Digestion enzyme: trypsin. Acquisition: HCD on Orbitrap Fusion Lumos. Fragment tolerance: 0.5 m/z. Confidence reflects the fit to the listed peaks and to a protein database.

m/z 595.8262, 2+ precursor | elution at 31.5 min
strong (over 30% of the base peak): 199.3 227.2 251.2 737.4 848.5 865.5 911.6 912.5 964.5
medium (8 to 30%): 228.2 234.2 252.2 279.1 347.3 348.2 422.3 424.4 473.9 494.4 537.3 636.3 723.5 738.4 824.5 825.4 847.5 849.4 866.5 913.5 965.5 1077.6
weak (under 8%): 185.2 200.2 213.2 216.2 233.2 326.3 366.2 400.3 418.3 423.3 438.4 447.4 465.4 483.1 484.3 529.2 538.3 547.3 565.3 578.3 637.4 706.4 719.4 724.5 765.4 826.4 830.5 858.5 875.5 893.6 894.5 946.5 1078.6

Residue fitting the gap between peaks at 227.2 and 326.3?
Gap of 99.1 observed, consistent with residue mass 99.1 for valine (V).

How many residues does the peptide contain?
Length: 11 residues.

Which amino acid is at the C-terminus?
The residue is lysine (K).

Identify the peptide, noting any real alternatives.
LLVQTVDGMSK
ID confidence: secure

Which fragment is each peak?
234.2 y(2)
422.3 y(4)
537.3 y(5)
636.3 y(6)
737.4 y(7)
865.5 y(8)
964.5 y(9)
1077.6 y(10)
227.2 b(2)
326.3 b(3)
216.2 y(2)-H2O
347.3 y(3)-H2O
719.4 y(7)-H2O
847.5 y(8)-H2O
848.5 y(8)-NH3
424.4 y(8)-H2O(2+)
946.5 y(9)-H2O
473.9 y(9)-H2O(2+)
199.3 a(2)
423.3 y(4) 13C
738.4 y(7) 13C
849.4 y(8)-NH3 13C
866.5 y(8) 13C
965.5 y(9) 13C
1078.6 y(10) 13C

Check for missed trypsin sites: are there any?
Zero.

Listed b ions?
b2 and b3.